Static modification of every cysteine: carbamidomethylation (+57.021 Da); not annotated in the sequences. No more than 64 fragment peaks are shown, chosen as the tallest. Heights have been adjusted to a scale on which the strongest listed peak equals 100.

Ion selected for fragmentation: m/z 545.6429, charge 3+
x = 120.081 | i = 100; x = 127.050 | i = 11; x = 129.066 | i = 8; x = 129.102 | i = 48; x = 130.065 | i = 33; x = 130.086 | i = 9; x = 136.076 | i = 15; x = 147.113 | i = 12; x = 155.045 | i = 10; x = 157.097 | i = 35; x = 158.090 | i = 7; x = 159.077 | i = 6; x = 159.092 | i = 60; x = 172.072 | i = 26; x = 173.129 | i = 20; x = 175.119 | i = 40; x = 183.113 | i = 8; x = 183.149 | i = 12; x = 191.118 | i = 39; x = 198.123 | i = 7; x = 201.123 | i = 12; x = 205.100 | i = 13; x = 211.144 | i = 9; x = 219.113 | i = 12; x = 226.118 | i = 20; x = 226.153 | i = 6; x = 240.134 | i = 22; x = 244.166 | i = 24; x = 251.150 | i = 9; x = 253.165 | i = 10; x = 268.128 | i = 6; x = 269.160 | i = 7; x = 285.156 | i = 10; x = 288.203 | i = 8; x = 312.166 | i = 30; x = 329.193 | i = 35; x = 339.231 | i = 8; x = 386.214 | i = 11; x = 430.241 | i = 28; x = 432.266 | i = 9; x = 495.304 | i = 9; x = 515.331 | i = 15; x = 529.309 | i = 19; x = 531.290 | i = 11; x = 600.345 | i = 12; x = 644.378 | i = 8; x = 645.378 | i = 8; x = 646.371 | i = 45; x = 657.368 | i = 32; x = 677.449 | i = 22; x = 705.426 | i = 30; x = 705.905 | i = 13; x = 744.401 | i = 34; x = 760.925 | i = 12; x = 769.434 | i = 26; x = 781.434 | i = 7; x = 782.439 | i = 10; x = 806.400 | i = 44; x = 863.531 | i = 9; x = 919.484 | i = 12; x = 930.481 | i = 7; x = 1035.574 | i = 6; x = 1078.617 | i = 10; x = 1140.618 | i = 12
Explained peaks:
y1: 175.119
y3: 329.193
y4: 430.241
y5: 529.309
y6: 600.345
y7: 657.368
y8: 744.401
y9: 930.481
y11: 1140.618
y14^2: 769.434
b2: 226.118
b4: 495.304
b9: 1035.574
y1-17: 158.090
y3-17: 312.166
y14-17^2: 760.925
a2: 198.123
immonium W: 159.092
Peptide call: PQLRPLWSGAVTPGR (0.99)
Mods: none; Theoretical neutral mass: 1633.9053 Da; Error: +1.0 ppm; Bonds covered: 11 of 14; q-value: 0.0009; Neutral mass: 1633.907 Da; Order not shown by the fragments: L3-R4, P5-L6, P13-G14

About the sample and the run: Proteins were subjected to digestion with trypsin. MS/MS acquired on Q Exactive.